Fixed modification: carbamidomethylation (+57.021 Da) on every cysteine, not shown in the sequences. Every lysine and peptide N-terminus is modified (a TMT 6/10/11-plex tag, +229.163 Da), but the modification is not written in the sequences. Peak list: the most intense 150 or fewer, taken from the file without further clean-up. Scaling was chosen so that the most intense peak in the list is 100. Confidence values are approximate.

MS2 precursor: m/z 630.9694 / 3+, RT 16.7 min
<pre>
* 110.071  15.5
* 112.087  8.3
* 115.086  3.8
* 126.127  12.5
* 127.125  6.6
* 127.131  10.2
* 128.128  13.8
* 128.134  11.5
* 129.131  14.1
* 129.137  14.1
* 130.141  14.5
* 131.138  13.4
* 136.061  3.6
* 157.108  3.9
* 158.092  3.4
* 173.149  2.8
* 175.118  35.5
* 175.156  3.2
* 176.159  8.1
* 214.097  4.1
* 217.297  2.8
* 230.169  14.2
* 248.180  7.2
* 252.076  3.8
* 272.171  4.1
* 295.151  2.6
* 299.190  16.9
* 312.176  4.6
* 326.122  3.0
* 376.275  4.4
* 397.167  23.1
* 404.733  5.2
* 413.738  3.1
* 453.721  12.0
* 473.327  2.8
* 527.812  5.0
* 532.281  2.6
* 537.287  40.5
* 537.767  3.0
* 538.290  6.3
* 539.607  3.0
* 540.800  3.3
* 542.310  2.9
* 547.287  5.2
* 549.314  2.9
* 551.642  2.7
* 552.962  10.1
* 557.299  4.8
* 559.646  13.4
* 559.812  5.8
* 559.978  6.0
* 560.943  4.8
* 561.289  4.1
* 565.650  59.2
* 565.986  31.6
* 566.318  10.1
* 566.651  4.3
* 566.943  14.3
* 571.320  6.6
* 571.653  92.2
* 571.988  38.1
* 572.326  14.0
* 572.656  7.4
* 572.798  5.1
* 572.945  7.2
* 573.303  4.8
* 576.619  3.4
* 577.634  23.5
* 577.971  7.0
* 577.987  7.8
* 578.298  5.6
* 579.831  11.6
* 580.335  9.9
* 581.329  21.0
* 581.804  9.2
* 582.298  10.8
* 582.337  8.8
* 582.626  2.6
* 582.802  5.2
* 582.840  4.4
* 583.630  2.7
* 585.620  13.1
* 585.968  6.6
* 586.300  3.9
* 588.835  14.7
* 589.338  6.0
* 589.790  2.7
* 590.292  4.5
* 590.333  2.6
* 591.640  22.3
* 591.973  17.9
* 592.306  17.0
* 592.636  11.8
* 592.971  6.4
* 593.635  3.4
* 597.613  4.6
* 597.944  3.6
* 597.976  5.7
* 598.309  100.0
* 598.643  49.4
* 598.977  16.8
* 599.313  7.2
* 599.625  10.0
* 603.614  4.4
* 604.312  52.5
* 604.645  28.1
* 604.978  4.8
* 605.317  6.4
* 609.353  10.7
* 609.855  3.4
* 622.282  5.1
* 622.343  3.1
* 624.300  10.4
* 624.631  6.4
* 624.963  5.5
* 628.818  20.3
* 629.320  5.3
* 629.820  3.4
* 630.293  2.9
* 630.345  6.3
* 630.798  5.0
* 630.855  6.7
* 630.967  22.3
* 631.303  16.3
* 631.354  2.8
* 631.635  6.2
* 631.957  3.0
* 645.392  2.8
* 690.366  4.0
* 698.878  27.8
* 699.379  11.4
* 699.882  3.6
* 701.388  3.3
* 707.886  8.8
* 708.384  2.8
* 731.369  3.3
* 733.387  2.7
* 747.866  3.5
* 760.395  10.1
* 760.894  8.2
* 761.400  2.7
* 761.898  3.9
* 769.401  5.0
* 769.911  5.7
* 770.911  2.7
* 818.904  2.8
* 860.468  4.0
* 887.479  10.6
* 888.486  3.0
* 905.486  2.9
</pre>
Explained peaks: 175.118 = y1 +R, 312.176 = y2 +H, 537.287 = y4 +PQ, 747.866 = y12 2+, 397.167 = b1 +S(ph), 622.282 = b3 +PQ, 453.721 = b5 2+ +QR, 537.767 = b7 2+ +PA, 157.108 = y1-H2O, 158.092 = y1-NH3, 295.151 = y2-NH3, 887.479 = y8-H3PO4, 698.878 = y12-H3PO4 2+, 404.733 = b5-H3PO4 2+, 628.818 = b9-H3PO4 2+, 598.309 = p-H3PO4 3+, 630.967 = p 3+, 110.071 = imm. H, 112.087 = imm. R-NH3, 230.169 = cleaved tag, 126.127 = reporter ion, 127.125 = reporter ion, 127.131 = reporter ion, 128.128 = reporter ion, 128.134 = reporter ion, 129.131 = reporter ion, 129.137 = reporter ion, 130.141 = reporter ion, 131.138 = reporter ion, 538.290 = y4 iso1, 598.643 = p-H3PO4 3+ iso1, 598.977 = p-H3PO4 3+ iso2, 599.313 = p-H3PO4 3+ iso3, 629.320 = b9-H3PO4 2+ iso1, 629.820 = b9-H3PO4 2+ iso2, 631.303 = p 3+ iso1, 631.635 = p 3+ iso2, 699.379 = y12-H3PO4 2+ iso1, 699.882 = y12-H3PO4 2+ iso2, 888.486 = y8-H3PO4 iso1
Possible identities: {"S(ph)PQQRPALS(ph)PQHR": "99%"}
PTMs: phosphorylation on S1 and phosphorylation on S9 | Formula: C71[13C]4H126N25[15N]O27P2 | Monoisotopic mass: 1889.8866 Da | Precursor error: -0.1 ppm | Source protein: Serine/threonine-protein kinase PRP4 homolog (prpf4bb, A0AB32TIC0) | Protein positions: 356-368 | Species: Danio rerio | Neutral mass: 1889.886 Da

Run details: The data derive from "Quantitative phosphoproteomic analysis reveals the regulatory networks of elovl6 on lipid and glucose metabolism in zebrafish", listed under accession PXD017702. Sample organism: Danio rerio. Recorded for this sample: material: liver; extract: IMAC phosphopeptide enrichment; tmt mix: wild type and elovl6 knockout livers. Digested with trypsin. Acquisition: HCD on Q Exactive Plus.